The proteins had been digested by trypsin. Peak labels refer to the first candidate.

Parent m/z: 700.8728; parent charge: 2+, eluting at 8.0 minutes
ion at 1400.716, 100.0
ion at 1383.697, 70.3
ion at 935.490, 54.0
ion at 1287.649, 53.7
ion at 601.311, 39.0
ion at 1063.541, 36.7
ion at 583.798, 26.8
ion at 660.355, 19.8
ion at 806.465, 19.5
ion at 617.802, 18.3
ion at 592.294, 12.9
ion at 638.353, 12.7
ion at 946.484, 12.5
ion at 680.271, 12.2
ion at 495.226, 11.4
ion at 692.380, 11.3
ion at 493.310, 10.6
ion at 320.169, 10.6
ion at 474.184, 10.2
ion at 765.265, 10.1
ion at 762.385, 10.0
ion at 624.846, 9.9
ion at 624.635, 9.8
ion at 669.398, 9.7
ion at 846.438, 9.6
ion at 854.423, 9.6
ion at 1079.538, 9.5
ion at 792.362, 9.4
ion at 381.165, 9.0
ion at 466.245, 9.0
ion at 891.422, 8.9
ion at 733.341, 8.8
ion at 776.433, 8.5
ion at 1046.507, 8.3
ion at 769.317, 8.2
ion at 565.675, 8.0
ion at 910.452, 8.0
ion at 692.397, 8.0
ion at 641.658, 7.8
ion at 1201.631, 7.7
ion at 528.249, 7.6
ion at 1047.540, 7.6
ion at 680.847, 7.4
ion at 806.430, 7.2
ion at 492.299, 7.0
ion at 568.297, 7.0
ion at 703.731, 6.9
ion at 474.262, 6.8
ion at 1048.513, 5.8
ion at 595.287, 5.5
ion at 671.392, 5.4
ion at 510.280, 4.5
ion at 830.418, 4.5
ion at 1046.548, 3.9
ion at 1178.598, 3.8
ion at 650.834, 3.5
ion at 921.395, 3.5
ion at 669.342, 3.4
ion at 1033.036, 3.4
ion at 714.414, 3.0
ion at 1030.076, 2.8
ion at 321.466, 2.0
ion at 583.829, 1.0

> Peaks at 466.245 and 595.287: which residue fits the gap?
Subtraction gives 129.042, which matches the residue mass of glutamate (E) (129.043).

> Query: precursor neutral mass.
1399.731 Da. Working: subtract the proton mass 1.00728 from the m/z, then multiply by 2.

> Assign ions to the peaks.
ion	m/z
y4	492.299
y6 +TV	692.397
y7 +N	806.465
y8 +E	935.490
y9 +Q	1063.541
y11 +SH	1287.649
b4	466.245
b5 +E	595.287
b10	1079.538
y9-NH3	1046.507
y10-NH3^2	592.294
b3-H2O	320.169
b7-H2O	792.362
b8-H2O	891.422

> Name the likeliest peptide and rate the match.
LSHQENTVLGFR [99%]

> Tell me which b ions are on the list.
b4, b5 and b10.

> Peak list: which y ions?
y4, y6, y7, y8, y9 and y11.

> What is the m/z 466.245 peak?
m/z 466.245 is due to b4, that is, the first 4 residues (LSHQ), charge 1+.